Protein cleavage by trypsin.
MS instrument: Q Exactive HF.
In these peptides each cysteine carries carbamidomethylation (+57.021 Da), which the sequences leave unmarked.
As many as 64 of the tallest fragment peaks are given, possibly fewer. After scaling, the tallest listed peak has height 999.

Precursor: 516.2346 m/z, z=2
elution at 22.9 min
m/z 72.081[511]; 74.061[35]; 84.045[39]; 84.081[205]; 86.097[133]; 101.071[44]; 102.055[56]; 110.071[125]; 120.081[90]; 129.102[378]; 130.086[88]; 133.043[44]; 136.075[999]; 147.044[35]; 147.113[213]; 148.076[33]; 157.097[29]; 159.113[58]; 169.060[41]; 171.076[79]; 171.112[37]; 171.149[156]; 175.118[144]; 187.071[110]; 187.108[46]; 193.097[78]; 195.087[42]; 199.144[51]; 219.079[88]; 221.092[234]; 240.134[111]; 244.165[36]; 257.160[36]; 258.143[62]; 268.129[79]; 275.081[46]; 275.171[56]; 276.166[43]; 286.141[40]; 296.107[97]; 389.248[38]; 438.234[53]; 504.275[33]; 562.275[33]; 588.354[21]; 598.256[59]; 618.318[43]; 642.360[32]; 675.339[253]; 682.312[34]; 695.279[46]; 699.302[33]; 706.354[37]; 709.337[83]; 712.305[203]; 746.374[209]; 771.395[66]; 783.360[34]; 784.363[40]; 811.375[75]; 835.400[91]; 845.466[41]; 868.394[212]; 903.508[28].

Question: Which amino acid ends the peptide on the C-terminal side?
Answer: K (lysine).

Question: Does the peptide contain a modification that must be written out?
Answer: Negative.

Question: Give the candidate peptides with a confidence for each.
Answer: YGVNCYQK, 99%

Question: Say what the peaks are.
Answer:
V immonium 72.081
Q-17 immonium 84.045
K-17 immonium 84.081
Q immonium 101.071
y1-18 129.102
y1-17 130.086
C(cam) immonium 133.043
Y immonium 136.075
y1 147.113
internal GV 157.097
a2 193.097
b2 221.092
y2-18 257.160
y2-17 258.143
internal NC 275.081
y2 275.171
y3 438.234
y5-17 695.279
y5 712.305
y6 811.375
y7 868.394
Probably co-isolated: EGVAGNDITR/2 at m/z 516.26, with y1 175.118, b2 187.071, y2 276.166, b3 286.141, y3 389.248, y4 504.275, y5 618.318, y6 675.339, y7 746.374